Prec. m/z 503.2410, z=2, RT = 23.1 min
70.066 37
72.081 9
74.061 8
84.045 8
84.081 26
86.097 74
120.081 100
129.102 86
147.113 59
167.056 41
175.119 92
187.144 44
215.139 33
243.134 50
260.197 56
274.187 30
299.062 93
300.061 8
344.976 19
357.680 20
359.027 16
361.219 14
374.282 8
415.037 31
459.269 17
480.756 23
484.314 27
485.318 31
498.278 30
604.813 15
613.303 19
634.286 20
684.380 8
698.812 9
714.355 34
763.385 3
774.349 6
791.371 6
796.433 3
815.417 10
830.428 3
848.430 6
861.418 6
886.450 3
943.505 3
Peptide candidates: {"SGFTDHSVR": "99%"}
PTMs: none; Chemical formula: C42H64N14O15; Monoisotopic mass: 1004.4676 Da; Precursor error: -0.1 ppm; Explained intensity: 29%; Measured neutral mass: 1004.467 Da
Annotated peaks:
mz,ion
175.119,y1
274.187,y2
361.219,y3
498.278,y4
613.303,y5
714.355,y6
357.680,y6^2+
861.418,y7
72.081,V immonium
74.061,T immonium
120.081,F immonium

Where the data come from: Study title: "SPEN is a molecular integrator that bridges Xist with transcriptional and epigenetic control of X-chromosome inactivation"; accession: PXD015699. The sample derives from Mus musculus. Recorded for this sample: material: nuclear extract; extract: GFP-trap immunoprecipitate. Proteolytic enzyme: trypsin. Measured on Q Exactive HF-X (HCD).